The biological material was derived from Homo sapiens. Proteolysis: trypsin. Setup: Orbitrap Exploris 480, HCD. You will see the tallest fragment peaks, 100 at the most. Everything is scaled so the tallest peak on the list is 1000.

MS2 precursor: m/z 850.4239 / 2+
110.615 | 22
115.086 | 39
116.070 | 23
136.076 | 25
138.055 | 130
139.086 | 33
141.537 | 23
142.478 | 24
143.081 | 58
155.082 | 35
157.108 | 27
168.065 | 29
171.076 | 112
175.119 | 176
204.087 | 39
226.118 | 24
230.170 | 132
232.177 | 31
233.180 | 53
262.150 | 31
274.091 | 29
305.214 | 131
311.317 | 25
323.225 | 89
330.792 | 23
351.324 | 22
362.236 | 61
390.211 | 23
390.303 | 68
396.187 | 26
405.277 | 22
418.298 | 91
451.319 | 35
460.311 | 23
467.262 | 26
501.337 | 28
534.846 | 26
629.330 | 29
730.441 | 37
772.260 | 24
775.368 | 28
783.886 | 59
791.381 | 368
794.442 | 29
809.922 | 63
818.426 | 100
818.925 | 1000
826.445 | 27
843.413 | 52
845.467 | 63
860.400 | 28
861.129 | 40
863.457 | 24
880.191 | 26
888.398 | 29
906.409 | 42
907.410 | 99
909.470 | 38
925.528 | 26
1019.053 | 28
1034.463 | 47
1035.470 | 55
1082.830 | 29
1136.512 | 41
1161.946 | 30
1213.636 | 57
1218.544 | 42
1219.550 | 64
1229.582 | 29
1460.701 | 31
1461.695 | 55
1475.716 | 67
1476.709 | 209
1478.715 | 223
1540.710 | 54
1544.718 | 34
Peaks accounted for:
m/z 157.11: y1-H2O
m/z 175.12: y1
m/z 262.15: y2
m/z 305.21: intact tag
m/z 390.21: y3
m/z 390.30: a1
m/z 396.19: y6++
m/z 418.30: b1
m/z 501.34: b2-CH4SO
m/z 730.44: b4-CH4SO
m/z 791.38: y6
m/z 794.44: b4
m/z 818.43: precursor-CH4SO++
m/z 845.47: b5-CH4SO
m/z 888.40: y7-H2O
m/z 906.41: y7
m/z 909.47: b5
m/z 1034.46: y8
m/z 1035.47: y8 isotope
m/z 1218.54: y10-CH4SO
Putative IDs: {"[TMTpro]-LM[Oxidation]TQDC[Carbamidomethyl]LQQSR": 0.99}
PTMs: a TMTpro tag on the N-terminus, oxidation on M2 and carbamidomethylation on C6
Calculated monoisotopic mass: 1698.8354 Da
Error: -1.3 ppm
Share of listed intensity explained: 28%
Cleavages seen: 7 of 10
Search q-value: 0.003
Source protein: Coagulation factor VII (F7, P08709)
Location: 365-375
Species: Homo sapiens